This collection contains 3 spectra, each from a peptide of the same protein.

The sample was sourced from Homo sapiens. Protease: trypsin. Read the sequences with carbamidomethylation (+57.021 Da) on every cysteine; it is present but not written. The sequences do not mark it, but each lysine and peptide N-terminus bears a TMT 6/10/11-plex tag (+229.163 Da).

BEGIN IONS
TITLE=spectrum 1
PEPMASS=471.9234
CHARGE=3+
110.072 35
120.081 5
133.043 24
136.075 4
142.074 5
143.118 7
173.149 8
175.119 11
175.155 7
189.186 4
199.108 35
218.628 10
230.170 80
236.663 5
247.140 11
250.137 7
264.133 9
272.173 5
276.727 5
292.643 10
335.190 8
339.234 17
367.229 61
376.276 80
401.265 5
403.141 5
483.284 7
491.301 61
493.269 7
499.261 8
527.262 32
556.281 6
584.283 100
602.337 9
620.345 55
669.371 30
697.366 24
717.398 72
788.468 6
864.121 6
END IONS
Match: HCGIPEDK (prob. 99%)
Identified fragments: 376.276 is y1 | 491.301 is y2 | 620.345 is y3 | 717.398 is y4 | 367.229 is b1 | 527.262 is b2 | 264.133 is b2++ | 584.283 is b3 | 292.643 is b3++ | 697.366 is b4 | 602.337 is y3-H2O | 339.234 is a1 | 499.261 is a2 | 556.281 is a3 | 669.371 is a4 | 110.072 is immonium H | 133.043 is immonium C(cam) | 230.170 is intact tag

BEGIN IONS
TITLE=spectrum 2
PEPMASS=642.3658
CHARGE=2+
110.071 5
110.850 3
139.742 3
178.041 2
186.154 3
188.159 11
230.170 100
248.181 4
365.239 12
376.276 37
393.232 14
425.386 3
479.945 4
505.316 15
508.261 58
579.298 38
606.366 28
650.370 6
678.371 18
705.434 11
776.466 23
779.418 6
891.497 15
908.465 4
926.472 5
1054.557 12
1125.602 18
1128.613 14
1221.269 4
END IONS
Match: YDAVTEK (prob. 99%)
Identified fragments: 376.276 is y1 | 505.316 is y2 | 606.366 is y3 | 705.434 is y4 | 776.466 is y5 | 891.497 is y6 | 393.232 is b1 | 508.261 is b2 | 579.298 is b3 | 678.371 is b4 | 779.418 is b5 | 908.465 is b6 | 365.239 is a1 | 650.370 is a4 | 230.170 is intact tag

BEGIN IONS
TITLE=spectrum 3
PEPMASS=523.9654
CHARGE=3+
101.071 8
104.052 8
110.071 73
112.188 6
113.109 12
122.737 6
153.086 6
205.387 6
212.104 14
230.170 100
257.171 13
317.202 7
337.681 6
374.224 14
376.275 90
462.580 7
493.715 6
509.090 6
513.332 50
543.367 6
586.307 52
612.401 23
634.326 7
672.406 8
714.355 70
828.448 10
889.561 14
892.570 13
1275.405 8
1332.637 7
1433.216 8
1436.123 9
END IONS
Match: GSPDQLMVHK (prob. 99%)
Identified fragments: 376.275 is y1 | 513.332 is y2 | 257.171 is y2++ | 612.401 is y3 | 374.224 is b2 | 586.307 is b4 | 714.355 is b5 | 101.071 is immonium Q | 104.052 is immonium M | 110.071 is immonium H | 230.170 is intact tag

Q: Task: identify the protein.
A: eIF-2-alpha kinase GCN2 (EIF2AK4, Q9P2K8).